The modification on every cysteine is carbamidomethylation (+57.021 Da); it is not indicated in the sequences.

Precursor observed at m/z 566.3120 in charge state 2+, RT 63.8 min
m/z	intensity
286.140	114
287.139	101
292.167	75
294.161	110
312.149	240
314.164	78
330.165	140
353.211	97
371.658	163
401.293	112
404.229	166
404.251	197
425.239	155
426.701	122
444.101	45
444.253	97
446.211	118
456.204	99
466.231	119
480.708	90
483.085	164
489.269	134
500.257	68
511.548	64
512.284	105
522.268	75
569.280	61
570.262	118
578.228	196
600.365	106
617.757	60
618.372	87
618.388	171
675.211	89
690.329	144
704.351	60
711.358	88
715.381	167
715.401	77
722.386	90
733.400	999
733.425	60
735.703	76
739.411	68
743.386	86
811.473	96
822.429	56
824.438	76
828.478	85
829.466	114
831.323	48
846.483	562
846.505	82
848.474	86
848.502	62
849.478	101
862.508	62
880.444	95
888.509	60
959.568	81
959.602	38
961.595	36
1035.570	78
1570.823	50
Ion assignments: 404.251 (y4), 618.388 (y6), 733.400 (y7), 846.483 (y8), 959.568 (y9), 286.140 (b3), 600.365 (y6-H2O), 715.401 (y7-H2O), 828.478 (y8-H2O), 829.466 (y8-NH3), 330.165 (IDT internal)
Shortlist:
#1 GDIIDTLLGSK, 0.99
Modified residues: none
Formula: C49H86N12O18
Calculated mass: 1130.6183 Da
Precursor mass error: -7.8 ppm
Share of listed intensity explained: 34%
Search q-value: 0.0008
Neutral mass: 1130.609 Da

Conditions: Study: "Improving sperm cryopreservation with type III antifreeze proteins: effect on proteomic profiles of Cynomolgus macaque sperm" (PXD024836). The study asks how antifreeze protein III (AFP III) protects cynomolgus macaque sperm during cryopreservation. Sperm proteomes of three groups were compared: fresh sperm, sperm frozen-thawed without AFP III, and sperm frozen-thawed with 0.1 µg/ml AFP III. Proteolysis: trypsin. The instrument was timsTOF Pro.